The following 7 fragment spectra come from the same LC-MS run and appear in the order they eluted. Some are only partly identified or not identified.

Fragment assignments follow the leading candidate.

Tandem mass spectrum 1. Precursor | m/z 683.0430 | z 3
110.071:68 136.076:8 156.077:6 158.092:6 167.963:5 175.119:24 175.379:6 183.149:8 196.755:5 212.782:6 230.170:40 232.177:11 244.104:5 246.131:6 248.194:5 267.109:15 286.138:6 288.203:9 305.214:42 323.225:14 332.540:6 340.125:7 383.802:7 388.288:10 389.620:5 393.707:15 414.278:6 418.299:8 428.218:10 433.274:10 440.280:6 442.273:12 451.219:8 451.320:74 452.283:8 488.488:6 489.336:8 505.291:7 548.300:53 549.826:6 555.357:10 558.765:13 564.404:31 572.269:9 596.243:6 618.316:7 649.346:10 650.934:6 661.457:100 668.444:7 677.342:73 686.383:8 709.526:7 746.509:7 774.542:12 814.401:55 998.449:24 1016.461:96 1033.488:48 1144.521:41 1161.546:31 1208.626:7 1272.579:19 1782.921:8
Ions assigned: 451.320 is y1 +K[+304.2071] | 564.404 is y2 +L | 661.457 is y3 +P | 774.542 is y4 +L | 433.274 is b1 +[+304.2071]-Q | 548.300 is b2 +D | 677.342 is b3 +E | 814.401 is b4 +H | 451.219 is b5²⁺ +S | 1016.461 is b6 +D | 1144.521 is b7 +Q | 1272.579 is b8 +Q | 998.449 is b6-H2O | 649.346 is a3 | 267.109 is int(EH) | 340.125 is int(HSD) | 110.071 is immonium H | 305.214 is tag ion
Possible sequences:
1. [+304.2071]-QDEHSDQQLPLK[+304.2071] picked at isotope +1	firm
Share of listed intensity explained: 62%; Bonds covered: 11 of 11; Measured neutral mass: 2046.107 Da (M+1 peak); Stretches of unproven order: none

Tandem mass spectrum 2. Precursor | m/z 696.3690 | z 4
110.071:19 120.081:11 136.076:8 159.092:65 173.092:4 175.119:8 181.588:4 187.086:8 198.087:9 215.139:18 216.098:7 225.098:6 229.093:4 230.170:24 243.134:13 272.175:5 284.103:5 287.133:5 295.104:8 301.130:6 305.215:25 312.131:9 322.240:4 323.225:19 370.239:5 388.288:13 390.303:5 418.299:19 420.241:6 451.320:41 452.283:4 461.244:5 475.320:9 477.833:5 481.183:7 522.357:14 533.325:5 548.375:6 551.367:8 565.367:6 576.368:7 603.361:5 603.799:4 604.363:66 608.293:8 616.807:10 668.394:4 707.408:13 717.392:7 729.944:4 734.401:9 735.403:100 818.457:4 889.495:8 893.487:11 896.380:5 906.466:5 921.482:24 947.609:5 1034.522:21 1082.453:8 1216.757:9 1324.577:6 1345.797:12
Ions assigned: 451.320 is y1 +K[+304.2071] | 522.357 is y2 +A | 477.833 is y3²⁺ +K[+304.2071] | 551.367 is y4²⁺ +F | 1216.757 is y5 +D | 1345.797 is y6 +E | 729.944 is y7²⁺ +I | 243.134 is b2 +IE | 1324.577 is b11 | 215.139 is a2 | 110.071 is immonium H | 120.081 is immonium F | 159.092 is immonium W | 305.215 is tag ion
Possible sequences:
1. IEWLESHQDADIEDFK[+304.2071]AK[+304.2071]	good
Share of listed intensity explained: 31%; Bonds covered: 8 of 17; Measured neutral mass: 2781.447 Da; Stretches of unproven order: I1-E2, W3-D11

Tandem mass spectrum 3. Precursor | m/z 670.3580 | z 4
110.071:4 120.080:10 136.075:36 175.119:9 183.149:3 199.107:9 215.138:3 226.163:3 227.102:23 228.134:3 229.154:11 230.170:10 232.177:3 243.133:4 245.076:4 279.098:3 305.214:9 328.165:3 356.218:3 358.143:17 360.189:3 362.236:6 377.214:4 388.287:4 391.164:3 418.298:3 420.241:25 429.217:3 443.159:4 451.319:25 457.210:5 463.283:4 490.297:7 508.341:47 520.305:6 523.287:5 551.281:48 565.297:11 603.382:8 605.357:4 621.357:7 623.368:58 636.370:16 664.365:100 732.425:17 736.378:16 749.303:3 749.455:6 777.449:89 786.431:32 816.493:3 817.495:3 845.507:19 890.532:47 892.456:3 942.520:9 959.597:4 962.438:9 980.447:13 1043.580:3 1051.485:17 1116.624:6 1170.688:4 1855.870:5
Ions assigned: 451.319 is y1 +K[+304.2071] | 226.163 is y1²⁺ | 508.341 is y2 +G | 623.368 is y3 +N[+0.9840] | 786.431 is y4 +Y | 942.520 is y6 +GV | 420.241 is b1 +[+304.2071]-D | 551.281 is b2 +M | 664.365 is b3 +I | 777.449 is b4 +I | 890.532 is b5 +L | 1116.624 is b7 +PE | 605.357 is y3-H2O | 523.287 is a2 | 636.370 is a3 | 749.455 is a4 | 199.107 is int(PE-CO) | 227.102 is int(PE) | 279.098 is int(YN[+0.9840]) | 358.143 is int(PEM) | 391.164 is int(VGSM[+15.9949]) | 457.210 is int(PEMV) | 136.075 is immonium Y | 305.214 is tag ion
Possible sequences:
1. [+304.2071]-DMIILPEMVGSM[+15.9949]VGVYN[+0.9840]GK[+304.2071]	tentative
2. [+304.2071]-DMIILPEM[+15.9949]VGSMVGVYN[+0.9840]GK[+304.2071]	tentative
The doubt is over which residue is modified.
Measured neutral mass: 2677.403 Da

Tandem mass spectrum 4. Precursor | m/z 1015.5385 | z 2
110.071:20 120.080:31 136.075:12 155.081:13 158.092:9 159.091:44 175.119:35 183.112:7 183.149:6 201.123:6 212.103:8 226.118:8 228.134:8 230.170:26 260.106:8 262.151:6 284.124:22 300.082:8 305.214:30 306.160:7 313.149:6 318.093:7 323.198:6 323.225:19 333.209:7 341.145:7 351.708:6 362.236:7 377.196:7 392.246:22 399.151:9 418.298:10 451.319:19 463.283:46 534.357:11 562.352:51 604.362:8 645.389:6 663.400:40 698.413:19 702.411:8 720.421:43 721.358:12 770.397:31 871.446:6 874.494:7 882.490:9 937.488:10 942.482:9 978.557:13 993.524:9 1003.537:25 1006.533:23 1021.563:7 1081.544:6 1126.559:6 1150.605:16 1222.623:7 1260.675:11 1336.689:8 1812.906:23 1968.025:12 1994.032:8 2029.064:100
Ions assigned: 175.119 is y1 +R | 262.151 is y2 +S | 1260.675 is y11 | 362.236 is b1 +[+304.2071]-G | 770.397 is b5 | 158.092 is y1-NH3 | 1006.533 is parent-H2O²⁺ | 305.214 is tag ion
Possible sequences:
1. [+304.2071]-GLGTDEDSILNLLTSR + a sodium ion in place of a proton (+21.982 Da) (site open)	tentative
Measured neutral mass: 2029.062 Da

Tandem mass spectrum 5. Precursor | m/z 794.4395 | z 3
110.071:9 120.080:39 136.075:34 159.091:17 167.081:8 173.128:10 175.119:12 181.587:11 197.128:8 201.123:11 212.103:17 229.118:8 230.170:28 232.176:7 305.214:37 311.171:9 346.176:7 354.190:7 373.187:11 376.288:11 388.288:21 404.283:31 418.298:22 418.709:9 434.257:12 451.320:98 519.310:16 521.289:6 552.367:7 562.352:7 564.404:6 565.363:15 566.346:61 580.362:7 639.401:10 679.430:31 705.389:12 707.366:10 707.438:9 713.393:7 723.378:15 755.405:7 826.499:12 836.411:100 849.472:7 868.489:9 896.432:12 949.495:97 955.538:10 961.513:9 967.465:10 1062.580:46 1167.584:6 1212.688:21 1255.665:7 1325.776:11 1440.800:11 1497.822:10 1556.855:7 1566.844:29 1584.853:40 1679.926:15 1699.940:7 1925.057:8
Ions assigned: 451.320 is y1 +K[+304.2071] | 566.346 is y2 +D | 679.430 is y3 +L | 826.499 is y4 +F | 955.538 is y5 +E | 434.257 is b1 +[+304.2071]-E | 521.289 is b2 +S | 707.366 is b3 +W | 836.411 is b4 +E | 949.495 is b5 +L | 1062.580 is b6 +L | 173.128 is int(SL-CO) | 201.123 is int(SL) | 229.118 is int(LD) | 120.080 is immonium F | 136.075 is immonium Y | 159.091 is immonium W | 305.214 is tag ion
Possible sequences:
1. [+304.2071]-ESWELLYSLEFLDK[+304.2071] picked at isotope +1	firm
Share of listed intensity explained: 53%; Bonds covered: 11 of 13; Measured neutral mass: 2380.297 Da (M+1 peak); Stretches of unproven order: Y7-L9

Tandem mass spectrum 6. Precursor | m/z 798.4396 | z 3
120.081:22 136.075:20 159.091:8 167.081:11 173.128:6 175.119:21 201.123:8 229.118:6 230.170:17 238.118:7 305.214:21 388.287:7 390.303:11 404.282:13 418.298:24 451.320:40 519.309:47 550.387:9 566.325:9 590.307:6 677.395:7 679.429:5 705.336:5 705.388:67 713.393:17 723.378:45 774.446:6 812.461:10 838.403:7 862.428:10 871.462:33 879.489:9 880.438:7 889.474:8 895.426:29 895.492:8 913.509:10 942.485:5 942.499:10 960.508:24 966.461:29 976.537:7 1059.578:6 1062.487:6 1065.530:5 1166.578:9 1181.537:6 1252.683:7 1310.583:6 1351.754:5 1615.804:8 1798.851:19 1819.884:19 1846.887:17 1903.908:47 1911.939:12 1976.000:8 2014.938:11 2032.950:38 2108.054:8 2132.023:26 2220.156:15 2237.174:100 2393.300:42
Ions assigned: 451.320 is y1 +K[+304.2071] | 550.387 is y2 +V | 976.537 is y5 +FQE[+21.9819] | 1252.683 is y7 +YI | 1351.754 is y8 +V | 871.462 is y11²⁺ +NEF | 1976.000 is y13 +SF | 418.298 is b1 +[+304.2071]-I | 390.303 is a1 | 2393.300 is parent | 120.081 is immonium F | 136.075 is immonium Y | 305.214 is tag ion
Possible sequences:
1. [+304.2071]-ISFNEFVYIFQEVK[+304.2071] and a sodium ion in place of a proton (+21.982 Da), position not fixed by the fragments	good
Measured neutral mass: 2392.297 Da

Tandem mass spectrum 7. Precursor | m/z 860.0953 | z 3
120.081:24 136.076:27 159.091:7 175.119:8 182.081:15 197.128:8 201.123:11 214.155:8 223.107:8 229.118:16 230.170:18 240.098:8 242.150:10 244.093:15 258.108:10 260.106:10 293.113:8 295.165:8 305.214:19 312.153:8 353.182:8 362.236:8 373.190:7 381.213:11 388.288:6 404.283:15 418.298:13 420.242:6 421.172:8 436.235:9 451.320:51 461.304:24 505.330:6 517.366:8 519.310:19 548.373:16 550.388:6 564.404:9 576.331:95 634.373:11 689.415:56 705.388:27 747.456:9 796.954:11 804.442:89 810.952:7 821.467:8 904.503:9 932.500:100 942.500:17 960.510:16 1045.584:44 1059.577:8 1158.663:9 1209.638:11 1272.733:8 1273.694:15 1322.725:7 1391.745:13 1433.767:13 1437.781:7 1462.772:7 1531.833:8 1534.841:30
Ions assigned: 182.081 is y1 +Y | 295.165 is y2 +L | 362.236 is b1 +[+304.2071]-G | 461.304 is b2 +V | 576.331 is b3 +D | 689.415 is b4 +L | 804.442 is b5 +D | 932.500 is b6 +Q | 1045.584 is b7 +L | 1158.663 is b8 +L | 1273.694 is b9 +D | 904.503 is a6 | 201.123 is int(DL-CO) | 214.155 is int(QL-CO) | 229.118 is int(DL) | 240.098 is int(EQ-H2O) | 242.150 is int(QL) | 244.093 is int(DQ) | 258.108 is int(EQ) | 260.106 is int(MQ) | 293.113 is int(YE) | 373.190 is int(QLM) | 421.172 is int(YEQ) | 136.076 is immonium Y | 305.214 is tag ion
Possible sequences:
1. [+304.2071]-GVDLDQLLDMSYEQLMQLY	firm
Share of listed intensity explained: 57%; Bonds covered: 11 of 18; Measured neutral mass: 2577.264 Da; Stretches of unproven order: M10-Q17

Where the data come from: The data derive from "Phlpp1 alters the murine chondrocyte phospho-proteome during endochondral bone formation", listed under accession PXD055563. The sample analysed here came from Mus musculus. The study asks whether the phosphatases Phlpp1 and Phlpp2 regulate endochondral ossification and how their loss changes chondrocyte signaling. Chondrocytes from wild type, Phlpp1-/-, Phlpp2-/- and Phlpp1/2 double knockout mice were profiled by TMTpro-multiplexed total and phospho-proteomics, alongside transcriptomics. Conditions of this sample: material: chondrocytes; extract: total protein (unenriched); fraction: 07. The protein sample was treated with trypsin for digestion. MS/MS acquired on Orbitrap Fusion Lumos.